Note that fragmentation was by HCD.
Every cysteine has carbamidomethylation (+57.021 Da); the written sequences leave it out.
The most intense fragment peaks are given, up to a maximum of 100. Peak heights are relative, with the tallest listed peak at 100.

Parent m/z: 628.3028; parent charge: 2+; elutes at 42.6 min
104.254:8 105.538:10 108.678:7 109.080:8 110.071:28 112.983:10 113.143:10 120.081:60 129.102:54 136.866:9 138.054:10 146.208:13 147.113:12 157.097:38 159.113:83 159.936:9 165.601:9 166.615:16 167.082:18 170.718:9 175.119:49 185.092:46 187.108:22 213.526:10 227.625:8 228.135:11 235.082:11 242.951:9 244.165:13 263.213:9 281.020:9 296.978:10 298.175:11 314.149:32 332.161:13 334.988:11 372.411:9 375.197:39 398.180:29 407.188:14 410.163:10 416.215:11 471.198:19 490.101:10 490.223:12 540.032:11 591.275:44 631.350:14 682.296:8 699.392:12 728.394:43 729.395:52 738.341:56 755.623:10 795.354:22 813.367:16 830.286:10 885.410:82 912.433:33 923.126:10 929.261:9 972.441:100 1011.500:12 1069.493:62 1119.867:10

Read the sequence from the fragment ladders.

With a charge of 2+, the precursor at m/z 628.3028 amounts to 1254.591 Da as a neutral molecule.

y ions, from the C-terminus, starting at water plus a proton (19.018):
y1 175.119: +156.101 = R
y3 375.197: +200.078 = a gap that may be A + E (this step gives no order)
y4 490.223: +115.026 = D
y5 591.275: +101.052 = T
y6 738.341: +147.066 = F
y7 885.410: +147.069 = F
y8 972.441: +87.031 = S
y9 1069.493: +97.052 = P
The last y ion falls 186.11 short of MH+, which corresponds to a gap that may be S + V (this step gives no order)

The steps fix <gap 186.11>PSFFTD<gap 200.078>R, where a mass stands for residues that they leave open.

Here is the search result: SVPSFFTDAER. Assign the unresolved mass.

186.11 = SV (calculated 186.100)
200.078 = AE (calculated 200.080)
Whole peptide: calculated 1254.588 Da, measured 1254.591.

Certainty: very strong
Fragment ions:
mz,ion
175.119,y1
375.197,y3
490.223,y4
591.275,y5
738.341,y6
885.410,y7
972.441,y8
1069.493,y9
187.108,b2
159.113,a2
157.097,internal PS-CO
167.082,internal PS-H2O
185.092,internal PS
314.149,internal PSF-H2O
332.161,internal PSF
120.081,F immonium